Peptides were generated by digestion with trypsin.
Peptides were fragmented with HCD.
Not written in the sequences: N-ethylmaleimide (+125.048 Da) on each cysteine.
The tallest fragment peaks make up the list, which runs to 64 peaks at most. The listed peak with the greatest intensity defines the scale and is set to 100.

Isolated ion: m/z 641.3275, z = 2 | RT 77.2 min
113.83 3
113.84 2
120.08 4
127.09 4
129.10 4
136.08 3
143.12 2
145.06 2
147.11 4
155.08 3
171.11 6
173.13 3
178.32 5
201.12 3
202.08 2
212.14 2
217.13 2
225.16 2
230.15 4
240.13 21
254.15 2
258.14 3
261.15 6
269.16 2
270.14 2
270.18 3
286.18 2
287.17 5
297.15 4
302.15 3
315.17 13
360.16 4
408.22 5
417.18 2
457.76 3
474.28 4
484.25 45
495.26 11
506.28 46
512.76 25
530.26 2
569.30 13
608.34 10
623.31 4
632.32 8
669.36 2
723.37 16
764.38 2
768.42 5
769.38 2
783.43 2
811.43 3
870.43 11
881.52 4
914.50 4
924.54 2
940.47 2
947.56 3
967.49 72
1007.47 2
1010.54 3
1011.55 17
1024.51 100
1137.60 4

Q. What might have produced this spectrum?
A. GSIGPFDLSFNK
How sure: secure, 99%
Other contenders: nothing close

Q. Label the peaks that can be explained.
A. 147.11 [y1 +K] | 261.15 [y2 +N] | 408.22 [y3 +F] | 495.26 [y4 +S] | 608.34 [y5 +L] | 723.37 [y6 +D] | 870.43 [y7 +F] | 967.49 [y8 +P] | 484.25 [y8++] | 1024.51 [y9 +G] | 512.76 [y9++] | 1137.60 [y10 +I] | 569.30 [y10++] | 145.06 [b2 +GS] | 258.14 [b3 +I] | 315.17 [b4 +G] | 129.10 [y1-H2O] | 240.13 [b3-H2O] | 297.15 [b4-H2O] | 230.15 [a3] | 287.17 [a4] | 632.32 [p-H2O++] | 127.09 [GP-CO internal] | 143.12 [IG-CO internal] | 155.08 [GP internal] | 171.11 [IG internal] | 173.13 [SI-CO internal] | 201.12 [SI internal] | 302.15 [GPF internal] | 360.16 [PFD internal] | 417.18 [GPFD internal] | 120.08 [F immonium]

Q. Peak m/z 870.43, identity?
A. The peak at m/z 870.43 belongs to y7, i.e. the last 7 residues (FDLSFNK), charge 1+.

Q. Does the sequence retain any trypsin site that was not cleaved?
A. Missed sites: 0.

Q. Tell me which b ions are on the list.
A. b2, b3 and b4.

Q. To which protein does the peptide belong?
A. RHTO0S24e00848g1_1 (RHTO0S_24e00848g, A0A061BGW6, Rhodotorula toruloides), residues 258 to 269; the same sequence is also encoded elsewhere (other genes: 1).